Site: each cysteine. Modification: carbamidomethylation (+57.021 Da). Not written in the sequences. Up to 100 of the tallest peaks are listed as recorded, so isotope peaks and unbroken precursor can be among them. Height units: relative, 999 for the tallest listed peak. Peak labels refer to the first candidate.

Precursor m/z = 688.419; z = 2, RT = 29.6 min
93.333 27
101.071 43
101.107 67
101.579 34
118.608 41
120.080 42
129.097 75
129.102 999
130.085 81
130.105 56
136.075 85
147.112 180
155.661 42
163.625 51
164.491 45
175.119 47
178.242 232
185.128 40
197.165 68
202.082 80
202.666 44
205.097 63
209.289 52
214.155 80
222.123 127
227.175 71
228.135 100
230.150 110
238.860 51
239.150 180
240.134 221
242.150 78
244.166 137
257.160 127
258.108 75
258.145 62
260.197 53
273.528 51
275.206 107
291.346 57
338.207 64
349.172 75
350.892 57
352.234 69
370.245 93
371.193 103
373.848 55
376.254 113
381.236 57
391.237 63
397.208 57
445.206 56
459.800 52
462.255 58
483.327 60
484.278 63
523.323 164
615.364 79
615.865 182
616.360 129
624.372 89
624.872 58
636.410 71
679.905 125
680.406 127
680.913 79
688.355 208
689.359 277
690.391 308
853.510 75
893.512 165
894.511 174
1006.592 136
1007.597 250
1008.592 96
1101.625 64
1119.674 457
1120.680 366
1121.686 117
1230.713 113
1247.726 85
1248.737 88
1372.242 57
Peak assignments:
ion	m/z
y1	147.11
y2	275.21
y3	376.25
y4	523.32
y5	636.41
y7	893.51
y8	1006.59
y9	1119.67
y10	1247.73
y10++	624.37
b2	257.16
b3	370.25
b4	483.33
b7	853.51
b9	1101.63
b10++	615.36
y1-H2O	129.10
y1-NH3	130.09
y10-NH3	1230.71
y10-NH3++	615.87
b2-H2O	239.15
b2-NH3	240.13
b3-H2O	352.23
a1	101.11
p-NH3++	679.91
internal IEQ	371.19
internal QLIE	484.28
immonium Q	101.07
immonium F	120.08
y1-H2O M+1	130.11
y10++ M+1	624.87
p-NH3++ M+1	680.41
p-NH3++ M+2	680.91
y7 M+1	894.51
y9 M+1	1120.68
y9 M+2	1121.69
y10 M+1	1248.74
Candidates, best first:
1. KQLIEQIFTKK 99%
Cleavages seen: 9 of 10; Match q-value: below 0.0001; Precursor neutral mass: 1374.823 Da; Residues whose order the peaks leave open: E5-Q6

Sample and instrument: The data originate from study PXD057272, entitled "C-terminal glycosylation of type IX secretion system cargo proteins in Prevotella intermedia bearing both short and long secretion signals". The sample was prepared from Prevotella intermedia ATCC 25611 = DSM 20706. The study characterises C-terminal glycosylation and signal cleavage of type IX secretion system cargo proteins in Prevotella intermedia, which carry short or long C-terminal signal domains. Membrane and outer membrane vesicle fractions were partially deglycosylated, separated by SDS-PAGE into gel segments and analysed by LC-MS/MS; culture fluid proteins below 10 kDa were analysed to locate cleavage sites. Conditions of this sample: strain: ATCC 25611; medium: brain-heart infusion and tryptic soy broth with hemin, vitamin K and cysteine; time: 24 h growth. Proteins were subjected to digestion with trypsin. The experiment used Orbitrap Fusion Lumos as its mass spectrometer.